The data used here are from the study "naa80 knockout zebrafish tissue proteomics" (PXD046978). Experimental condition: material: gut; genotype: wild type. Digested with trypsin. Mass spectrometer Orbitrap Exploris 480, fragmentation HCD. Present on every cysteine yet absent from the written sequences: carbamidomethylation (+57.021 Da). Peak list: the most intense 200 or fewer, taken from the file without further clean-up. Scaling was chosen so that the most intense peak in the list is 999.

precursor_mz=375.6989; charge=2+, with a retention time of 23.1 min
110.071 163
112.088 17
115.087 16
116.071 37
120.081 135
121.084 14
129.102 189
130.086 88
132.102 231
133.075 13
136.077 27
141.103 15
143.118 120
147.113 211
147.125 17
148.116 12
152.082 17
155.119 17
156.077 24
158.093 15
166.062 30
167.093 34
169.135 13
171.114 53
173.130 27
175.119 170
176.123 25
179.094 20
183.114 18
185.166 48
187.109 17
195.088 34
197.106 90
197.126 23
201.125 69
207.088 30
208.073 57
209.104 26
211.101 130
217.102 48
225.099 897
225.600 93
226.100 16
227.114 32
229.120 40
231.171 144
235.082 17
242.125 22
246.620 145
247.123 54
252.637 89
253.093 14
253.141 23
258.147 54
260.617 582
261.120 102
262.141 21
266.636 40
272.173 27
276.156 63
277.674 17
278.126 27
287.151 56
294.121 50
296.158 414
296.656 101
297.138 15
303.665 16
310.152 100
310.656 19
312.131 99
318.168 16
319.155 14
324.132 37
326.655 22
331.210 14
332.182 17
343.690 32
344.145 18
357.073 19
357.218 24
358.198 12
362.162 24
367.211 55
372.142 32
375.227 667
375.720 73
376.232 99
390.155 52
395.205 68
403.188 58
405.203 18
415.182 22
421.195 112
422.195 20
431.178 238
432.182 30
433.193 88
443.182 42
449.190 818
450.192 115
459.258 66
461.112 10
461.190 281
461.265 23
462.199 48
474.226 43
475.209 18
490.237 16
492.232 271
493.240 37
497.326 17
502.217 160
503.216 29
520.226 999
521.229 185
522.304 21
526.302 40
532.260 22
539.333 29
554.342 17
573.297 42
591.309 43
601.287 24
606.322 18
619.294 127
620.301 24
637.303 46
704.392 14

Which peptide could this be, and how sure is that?
SHSHAVL, probability 0.98

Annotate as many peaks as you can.
110.07 [H immonium]; 132.10 [y1]; 143.12 [internal-AV-CO]; 171.11 [internal-AV]; 197.11 [a2]; 207.09 [b2-H2O]; 209.10 [internal-HA]; 225.10 [b2]; 226.10 [b2 M+1]; 231.17 [y2]; 260.62 [b5²⁺]; 261.12 [b5²⁺ M+1]; 294.12 [b3-H2O]; 310.15 [b6²⁺]; 310.66 [b6²⁺ M+1]; 312.13 [b3]; 332.18 [y6²⁺]; 395.21 [internal-SHAV]; 421.20 [a4]; 422.20 [a4 M+1]; 431.18 [b4-H2O]; 432.18 [b4-H2O M+1]; 433.19 [internal-HSHA]; 449.19 [b4]; 450.19 [b4 M+1]; 492.23 [a5]; 493.24 [a5 M+1]; 502.22 [b5-H2O]; 503.22 [b5-H2O M+1]; 520.23 [b5]; 521.23 [b5 M+1]; 526.30 [y5]; 601.29 [b6-H2O]; 619.29 [b6]; 620.30 [b6 M+1]